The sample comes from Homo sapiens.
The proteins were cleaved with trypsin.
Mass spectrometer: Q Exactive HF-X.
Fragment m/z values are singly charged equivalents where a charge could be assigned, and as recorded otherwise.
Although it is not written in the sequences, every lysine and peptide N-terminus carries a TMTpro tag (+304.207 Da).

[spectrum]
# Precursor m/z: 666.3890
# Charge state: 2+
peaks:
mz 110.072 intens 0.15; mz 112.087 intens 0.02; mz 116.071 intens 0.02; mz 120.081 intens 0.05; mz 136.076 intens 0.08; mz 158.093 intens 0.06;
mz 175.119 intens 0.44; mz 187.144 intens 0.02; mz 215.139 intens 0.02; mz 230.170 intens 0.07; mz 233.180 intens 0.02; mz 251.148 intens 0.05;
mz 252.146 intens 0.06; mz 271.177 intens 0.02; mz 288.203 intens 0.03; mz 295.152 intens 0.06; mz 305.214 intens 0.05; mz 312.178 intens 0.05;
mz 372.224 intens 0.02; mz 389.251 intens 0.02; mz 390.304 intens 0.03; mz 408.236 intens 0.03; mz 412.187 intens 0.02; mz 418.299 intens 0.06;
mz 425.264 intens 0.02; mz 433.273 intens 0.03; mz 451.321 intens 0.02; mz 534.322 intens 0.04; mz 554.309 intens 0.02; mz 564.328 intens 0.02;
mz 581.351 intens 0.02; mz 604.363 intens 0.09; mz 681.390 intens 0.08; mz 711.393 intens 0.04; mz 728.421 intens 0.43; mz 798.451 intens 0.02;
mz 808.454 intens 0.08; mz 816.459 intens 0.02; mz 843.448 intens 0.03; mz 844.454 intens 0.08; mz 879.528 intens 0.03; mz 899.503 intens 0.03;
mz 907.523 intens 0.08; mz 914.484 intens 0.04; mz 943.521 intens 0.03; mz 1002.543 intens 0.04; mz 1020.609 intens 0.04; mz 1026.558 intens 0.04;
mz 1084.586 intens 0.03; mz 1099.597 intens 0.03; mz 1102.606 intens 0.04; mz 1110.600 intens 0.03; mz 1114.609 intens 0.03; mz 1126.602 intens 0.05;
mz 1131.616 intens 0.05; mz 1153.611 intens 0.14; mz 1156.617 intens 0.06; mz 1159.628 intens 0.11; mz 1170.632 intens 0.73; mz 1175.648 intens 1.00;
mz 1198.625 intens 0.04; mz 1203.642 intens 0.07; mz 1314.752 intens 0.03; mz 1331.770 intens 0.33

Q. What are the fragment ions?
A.
- 175.119: y1
- 312.178: y2
- 425.264: y3
- 581.351: y5
- 728.421: y6
- 843.448: y7
- 914.484: y8
- 418.299: b1
- 604.363: b3
- 808.454: b5
- 907.523: b6
- 1020.609: b7
- 158.093: y1-17
- 295.152: y2-17
- 408.236: y3-17
- 564.328: y5-17
- 711.393: y6-17
- 390.304: a1
- 879.528: a6
- 1331.770: precursor
- 110.072: Imm-H
- 112.087: Imm-R-17
- 120.081: Imm-F
- 305.214: cleaved tag

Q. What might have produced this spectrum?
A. LADFGVLHR
Estimated probability: 0.99

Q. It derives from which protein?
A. Threonine--tRNA ligase 1, cytoplasmic (TARS1, P26639), residues 434 to 442.

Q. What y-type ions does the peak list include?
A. y1, y2, y3, y5, y6, y7 and y8.

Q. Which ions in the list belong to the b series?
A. b1, b3, b5, b6 and b7.